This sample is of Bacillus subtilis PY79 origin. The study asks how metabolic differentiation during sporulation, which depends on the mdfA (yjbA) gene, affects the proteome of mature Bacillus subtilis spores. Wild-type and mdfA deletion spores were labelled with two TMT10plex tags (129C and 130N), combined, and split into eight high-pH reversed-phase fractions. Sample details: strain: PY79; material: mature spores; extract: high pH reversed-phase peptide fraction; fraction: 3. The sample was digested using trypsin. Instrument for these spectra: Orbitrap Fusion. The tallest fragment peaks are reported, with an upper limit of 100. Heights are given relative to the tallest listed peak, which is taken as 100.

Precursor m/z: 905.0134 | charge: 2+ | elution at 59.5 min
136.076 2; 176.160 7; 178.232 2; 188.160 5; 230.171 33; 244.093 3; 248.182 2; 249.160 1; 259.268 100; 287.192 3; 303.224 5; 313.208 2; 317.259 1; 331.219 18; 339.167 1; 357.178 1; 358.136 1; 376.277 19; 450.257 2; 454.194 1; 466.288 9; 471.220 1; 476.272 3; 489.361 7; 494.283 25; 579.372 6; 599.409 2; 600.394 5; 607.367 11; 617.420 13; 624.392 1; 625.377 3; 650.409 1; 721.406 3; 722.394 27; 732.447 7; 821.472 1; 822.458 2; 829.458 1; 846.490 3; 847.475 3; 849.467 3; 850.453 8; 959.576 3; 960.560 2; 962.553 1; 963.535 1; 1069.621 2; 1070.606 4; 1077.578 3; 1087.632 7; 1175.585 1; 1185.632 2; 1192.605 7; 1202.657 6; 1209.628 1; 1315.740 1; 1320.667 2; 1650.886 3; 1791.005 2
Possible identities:
* (+229.16)-TYIN(+0.98)QLNDQIK(+229.16) (prob. 0.99)
Mods: a TMT 6/10/11-plex tag on the N-terminus, deamidation on N4 and a TMT 6/10/11-plex tag on K11; Chemical formula: C75[13C]8H135N17[15N]2O25; Calculated mass: 1808.0086 Da; Precursor mass error: +2.0 ppm; Intensity explained: 62%; Cleavages seen: 10 of 10; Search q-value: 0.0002; Protein: 2,3-bisphosphoglycerate-independent phosphoglycerate mutase (gpmI, P39773); Location: 162-172; Measured neutral mass: 1808.012 Da
What each peak is: cleaved tag = 230.171; b4 = 722.394; b2 = 494.283; y1 = 376.277; b1 = 331.219; y3 = 617.420; b3 = 607.367; a2 = 466.288; b5 = 850.453; y4 = 732.447; y2 = 489.361; b8 = 1192.605; y7 = 1087.632; a3 = 579.372; y8 = 1202.657; a1 = 303.224; y3-NH3 = 600.394; y7-NH3 = 1070.606; y5 = 846.490; y6 = 959.576; b2-H2O = 476.272; b7 = 1077.578; int. N(+0.98)Q = 244.093; b9 = 1320.667; y3-H2O = 599.409; y8-NH3 = 1185.632; Imm-Y = 136.076; y7-H2O = 1069.621; a5 = 822.458; int. NDQ = 358.136; y9 = 1315.740; b6 = 963.535; int. IN(+0.98)Q = 357.178; y5-NH3 = 829.458; int. N(+0.98)QLN = 471.220; b8-NH3 = 1175.585